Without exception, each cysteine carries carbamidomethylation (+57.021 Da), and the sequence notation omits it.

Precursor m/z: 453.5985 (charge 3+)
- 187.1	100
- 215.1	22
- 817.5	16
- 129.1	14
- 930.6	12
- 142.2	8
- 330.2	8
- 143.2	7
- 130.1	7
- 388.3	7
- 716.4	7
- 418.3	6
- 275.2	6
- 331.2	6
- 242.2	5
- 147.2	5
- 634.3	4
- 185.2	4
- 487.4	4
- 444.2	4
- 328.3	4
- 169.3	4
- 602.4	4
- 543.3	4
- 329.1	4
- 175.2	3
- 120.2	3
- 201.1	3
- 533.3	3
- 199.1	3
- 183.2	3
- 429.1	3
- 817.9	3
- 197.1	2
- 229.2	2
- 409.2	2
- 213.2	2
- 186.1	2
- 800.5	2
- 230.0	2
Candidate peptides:
#1 TLDVLTNDVLKK (prob. 99%)
Theoretical neutral mass: 1357.7817 Da | Share of listed intensity explained: 67% | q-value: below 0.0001 | Measured neutral mass: 1357.774 Da
Fragment assignments: y1-H2O (129.1), y1 (147.2), a2 (187.1), b2-H2O (197.1), b2 (215.1), y2 (275.2), b3 (330.2), y3 (388.3), y7^2 (409.2), y4 (487.4), y5 (602.4), y6 (716.4), y7 (817.5), y8 (930.6)

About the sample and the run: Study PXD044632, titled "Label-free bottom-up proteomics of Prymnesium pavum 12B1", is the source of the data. The specimen is from Prymnesium parvum. Recorded for this sample: strain: 12B1; material: lyophilized cell pellet; extract: tryptic peptides (urea/SDS lysate). Proteins were cut into peptides with trypsin. MS/MS on Orbitrap Fusion, fragmentation by HCD. Fragment masses are of low resolution, good to about 0.5 m/z.